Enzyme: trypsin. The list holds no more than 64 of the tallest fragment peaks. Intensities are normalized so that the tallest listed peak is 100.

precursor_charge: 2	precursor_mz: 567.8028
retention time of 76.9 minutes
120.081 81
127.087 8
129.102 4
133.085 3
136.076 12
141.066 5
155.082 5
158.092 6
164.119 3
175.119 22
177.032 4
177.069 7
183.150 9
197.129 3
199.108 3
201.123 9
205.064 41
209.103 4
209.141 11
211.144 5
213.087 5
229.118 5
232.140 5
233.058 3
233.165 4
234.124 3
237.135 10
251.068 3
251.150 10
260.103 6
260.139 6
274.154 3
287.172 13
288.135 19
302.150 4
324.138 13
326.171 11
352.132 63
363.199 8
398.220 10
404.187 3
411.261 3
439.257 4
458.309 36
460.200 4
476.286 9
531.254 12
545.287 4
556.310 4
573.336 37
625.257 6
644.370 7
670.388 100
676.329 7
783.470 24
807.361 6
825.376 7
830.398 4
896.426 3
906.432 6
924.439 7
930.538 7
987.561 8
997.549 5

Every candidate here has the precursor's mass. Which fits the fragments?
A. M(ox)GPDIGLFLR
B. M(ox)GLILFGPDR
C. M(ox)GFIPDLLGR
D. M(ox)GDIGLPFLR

C, M(ox)GFIPDLLGR.

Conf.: 0.99
Peak assignments:
120.08,F immonium
141.07,b2-CH4SO
158.09,y1-NH3
175.12,y1
177.07,a2
183.15,int. IP-CO
201.12,int. DL-CO
205.06,b2
211.14,int. IP
213.09,int. PD
229.12,int. DL
232.14,y2
287.17,y5^2
288.14,b3-CH4SO
324.14,a3
326.17,int. IPD
352.13,b3
439.26,int. IPDL
458.31,y4
556.31,y5-NH3
573.34,y5
670.39,y6
783.47,y7
930.54,y8
987.56,y9